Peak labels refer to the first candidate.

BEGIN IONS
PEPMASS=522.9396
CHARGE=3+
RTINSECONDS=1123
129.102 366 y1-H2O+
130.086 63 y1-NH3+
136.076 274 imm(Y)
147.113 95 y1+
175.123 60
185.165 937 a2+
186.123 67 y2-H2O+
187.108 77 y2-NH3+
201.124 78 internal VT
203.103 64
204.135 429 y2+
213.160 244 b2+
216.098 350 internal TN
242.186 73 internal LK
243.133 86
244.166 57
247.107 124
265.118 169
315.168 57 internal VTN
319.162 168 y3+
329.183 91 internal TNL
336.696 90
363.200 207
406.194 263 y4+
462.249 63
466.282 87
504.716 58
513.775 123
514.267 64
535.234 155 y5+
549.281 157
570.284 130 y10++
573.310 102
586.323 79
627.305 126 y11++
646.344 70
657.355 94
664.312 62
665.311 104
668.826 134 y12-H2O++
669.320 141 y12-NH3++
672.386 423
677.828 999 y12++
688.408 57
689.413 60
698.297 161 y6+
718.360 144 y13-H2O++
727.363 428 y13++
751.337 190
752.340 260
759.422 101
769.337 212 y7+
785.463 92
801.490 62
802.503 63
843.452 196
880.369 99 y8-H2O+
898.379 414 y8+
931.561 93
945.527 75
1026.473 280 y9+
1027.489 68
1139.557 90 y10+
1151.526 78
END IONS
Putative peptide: IVTNLKEAYESN(+0.98)GK (firm, 99%)
Precursor error: +2.1 ppm | Share of listed intensity explained: 66% | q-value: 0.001 | Protein: Protein translocase subunit SecA (secA, F0RFD6) | Location: 932-945 | Taxon: Cellulophaga lytica | Neutral mass: 1565.797 Da

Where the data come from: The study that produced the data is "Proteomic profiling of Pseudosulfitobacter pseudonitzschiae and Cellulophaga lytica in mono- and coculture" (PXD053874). Organisms in this study: Cellulophaga lytica and Pseudosulfitobacter pseudonitzschiae. The sample: material: cells from agar colonies; medium: RMAR agar (1.2% agar). Proteins were digested with trypsin. Instrument: Orbitrap Exploris 480; fragmentation: HCD.